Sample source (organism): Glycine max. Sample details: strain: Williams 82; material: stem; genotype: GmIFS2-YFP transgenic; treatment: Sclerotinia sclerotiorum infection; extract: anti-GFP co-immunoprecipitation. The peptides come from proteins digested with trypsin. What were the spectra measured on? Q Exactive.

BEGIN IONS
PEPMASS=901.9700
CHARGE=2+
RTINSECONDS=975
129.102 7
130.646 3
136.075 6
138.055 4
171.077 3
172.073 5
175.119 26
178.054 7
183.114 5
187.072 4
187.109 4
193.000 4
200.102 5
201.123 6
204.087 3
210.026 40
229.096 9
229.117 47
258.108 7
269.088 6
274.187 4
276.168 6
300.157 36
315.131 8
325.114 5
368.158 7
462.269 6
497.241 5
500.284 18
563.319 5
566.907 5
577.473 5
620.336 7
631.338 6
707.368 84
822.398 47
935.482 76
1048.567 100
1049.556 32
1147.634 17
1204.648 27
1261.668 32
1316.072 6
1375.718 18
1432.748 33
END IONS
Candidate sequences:
* LDAAGNGGVIIDSGTSVTR, 99%
Calculated mass: 1801.9170 Da
Precursor error: +4.7 ppm
Intensity explained: 78%
Neutral mass: 1801.925 Da
Order taken from the database: L1-D2, S16-V17
Fragment ions:
- y1, 175.119
- y2, 276.168
- y4, 462.269
- y5, 563.319
- y6, 620.336
- y7, 707.368
- y8, 822.398
- y9, 935.482
- y10, 1048.567
- y11, 1147.634
- y12, 1204.648
- y13, 1261.668
- y13²⁺, 631.338
- y14, 1375.718
- y15, 1432.748
- b2, 229.117
- b3, 300.157
- a2, 201.123
- int. GN, 172.073
- int. DA, 187.072
- int. SV, 187.109
- int. AAG, 200.102
- int. GNG, 229.096
- int. DAA, 258.108
- int. DAAG, 315.131